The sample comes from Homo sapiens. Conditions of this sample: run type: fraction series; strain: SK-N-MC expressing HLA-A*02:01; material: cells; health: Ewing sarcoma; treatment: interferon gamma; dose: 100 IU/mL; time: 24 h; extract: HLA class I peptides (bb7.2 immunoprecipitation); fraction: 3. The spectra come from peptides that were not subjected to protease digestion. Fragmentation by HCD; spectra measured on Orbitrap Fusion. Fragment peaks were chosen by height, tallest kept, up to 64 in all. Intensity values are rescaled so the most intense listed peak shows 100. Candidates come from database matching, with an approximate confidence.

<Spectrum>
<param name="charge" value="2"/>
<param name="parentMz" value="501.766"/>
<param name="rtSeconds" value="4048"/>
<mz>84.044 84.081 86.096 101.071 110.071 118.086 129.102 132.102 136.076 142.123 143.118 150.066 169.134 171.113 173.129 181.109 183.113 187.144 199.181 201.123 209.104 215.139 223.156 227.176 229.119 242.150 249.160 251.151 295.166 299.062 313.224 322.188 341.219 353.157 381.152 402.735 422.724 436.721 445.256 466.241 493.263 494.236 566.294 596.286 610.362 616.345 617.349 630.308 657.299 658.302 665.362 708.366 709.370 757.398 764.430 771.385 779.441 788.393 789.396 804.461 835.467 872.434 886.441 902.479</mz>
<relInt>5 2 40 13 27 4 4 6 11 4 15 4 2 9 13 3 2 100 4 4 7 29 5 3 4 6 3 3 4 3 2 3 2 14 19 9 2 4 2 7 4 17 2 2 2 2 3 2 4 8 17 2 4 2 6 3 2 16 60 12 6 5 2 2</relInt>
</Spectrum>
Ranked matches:
1) TLGDAHIYL | 98%
Mods: none; Elemental formula: C46H71N11O14; Calculated monoisotopic mass: 1001.5182 Da; Bond coverage: 4 of 8; Protein match: Thymidylate synthase (TYMS, P04818); Protein positions: 251-259; Order not shown by the fragments: T1-L2, G3-D4, A5-I7
Matched peaks:
mz,ion
187.144,a2+
86.096,L/I immonium
215.139,b2+
110.071,H immonium
381.152,int(GDAH)
788.393,y7+
143.118,int(LG-CO)
136.076,Y immonium
171.113,int(LG)
209.104,int(AH)
132.102,y1+
223.156,int(HI-CO)
295.166,y2+
251.151,int(HI)
322.188,int(AHI)
181.109,int(AH-CO)
616.345,y5+
708.366,b7+